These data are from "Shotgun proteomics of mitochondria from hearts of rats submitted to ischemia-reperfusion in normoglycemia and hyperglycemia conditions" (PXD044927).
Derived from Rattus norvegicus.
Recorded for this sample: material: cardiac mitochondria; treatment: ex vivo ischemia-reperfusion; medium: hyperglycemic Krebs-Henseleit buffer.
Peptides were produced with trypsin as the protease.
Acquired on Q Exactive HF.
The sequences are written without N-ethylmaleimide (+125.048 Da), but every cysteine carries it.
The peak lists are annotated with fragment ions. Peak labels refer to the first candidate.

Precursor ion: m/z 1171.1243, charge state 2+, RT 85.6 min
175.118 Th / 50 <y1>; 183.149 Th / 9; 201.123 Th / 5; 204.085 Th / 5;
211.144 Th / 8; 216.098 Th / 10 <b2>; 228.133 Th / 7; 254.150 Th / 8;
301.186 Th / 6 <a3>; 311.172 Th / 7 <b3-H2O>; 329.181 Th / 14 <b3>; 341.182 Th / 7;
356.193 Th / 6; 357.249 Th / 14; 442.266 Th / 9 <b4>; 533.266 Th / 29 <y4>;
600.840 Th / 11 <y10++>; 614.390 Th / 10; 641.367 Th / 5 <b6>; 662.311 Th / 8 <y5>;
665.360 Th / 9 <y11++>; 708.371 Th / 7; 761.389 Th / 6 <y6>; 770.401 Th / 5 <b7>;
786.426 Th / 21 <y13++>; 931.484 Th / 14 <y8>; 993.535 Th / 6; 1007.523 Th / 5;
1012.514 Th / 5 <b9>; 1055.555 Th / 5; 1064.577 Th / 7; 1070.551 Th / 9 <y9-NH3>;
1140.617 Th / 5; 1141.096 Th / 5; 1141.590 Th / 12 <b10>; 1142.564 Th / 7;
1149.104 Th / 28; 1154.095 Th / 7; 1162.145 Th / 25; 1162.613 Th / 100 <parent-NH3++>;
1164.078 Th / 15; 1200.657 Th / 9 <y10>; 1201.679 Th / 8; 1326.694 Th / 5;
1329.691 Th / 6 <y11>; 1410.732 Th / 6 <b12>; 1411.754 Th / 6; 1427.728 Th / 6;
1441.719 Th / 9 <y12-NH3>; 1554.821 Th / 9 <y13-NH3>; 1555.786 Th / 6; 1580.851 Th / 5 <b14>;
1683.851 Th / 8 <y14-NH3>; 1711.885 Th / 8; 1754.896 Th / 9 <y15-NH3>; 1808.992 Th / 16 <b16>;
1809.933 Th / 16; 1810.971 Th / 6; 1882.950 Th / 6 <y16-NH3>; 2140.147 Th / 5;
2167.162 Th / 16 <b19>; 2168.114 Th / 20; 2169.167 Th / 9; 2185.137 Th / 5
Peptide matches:
* NTLLQAELEELRAVVEQTER (firm, 99%)
Calculated monoisotopic mass: 2340.2285 Da | Matched intensity: 59% | Neutral mass: 2340.234 Da